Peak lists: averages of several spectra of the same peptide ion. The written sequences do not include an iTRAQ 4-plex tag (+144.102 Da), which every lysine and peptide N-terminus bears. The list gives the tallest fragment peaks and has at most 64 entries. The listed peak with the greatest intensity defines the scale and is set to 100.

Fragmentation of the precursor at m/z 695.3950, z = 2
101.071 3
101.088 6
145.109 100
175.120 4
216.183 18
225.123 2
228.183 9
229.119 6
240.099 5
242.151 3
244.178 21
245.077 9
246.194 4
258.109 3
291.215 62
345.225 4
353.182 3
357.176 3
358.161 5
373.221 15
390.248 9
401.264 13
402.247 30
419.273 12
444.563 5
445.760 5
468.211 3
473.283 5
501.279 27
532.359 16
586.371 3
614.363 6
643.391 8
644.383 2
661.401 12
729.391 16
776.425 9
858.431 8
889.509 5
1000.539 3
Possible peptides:
  VEQLDELQK, 99%
Modified residues: only the fixed ones
Elemental formula: C55[13C]6H104N14[15N]2O20
Monoisotopic mass: 1388.7755 Da
Bond coverage: 8 of 8
Protein: Protein TIC110, chloroplastic (TIC110, Q8LPR9)
Location: 798-806
Identified fragments: 291.215 = y1, 419.273 = y2, 532.359 = y3, 661.401 = y4, 776.425 = y5, 889.509 = y6, 244.178 = b1, 373.221 = b2, 501.279 = b3, 614.363 = b4, 729.391 = b5, 858.431 = b6, 401.264 = y2-H2O, 402.247 = y2-NH3, 643.391 = y4-H2O, 1000.539 = y7-NH3, 216.183 = a1, 345.225 = a2, 473.283 = a3, 586.371 = a4, 229.119 = LD internal, 240.099 = EQ-H2O internal, 242.151 = QL internal, 245.077 = DE internal, 258.109 = EQ internal, 357.176 = QLD internal, 358.161 = LDE internal, 101.071 = imm Q, 145.109 = tag ion

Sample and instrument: The sample was sourced from Arabidopsis thaliana. Fragmentation by HCD.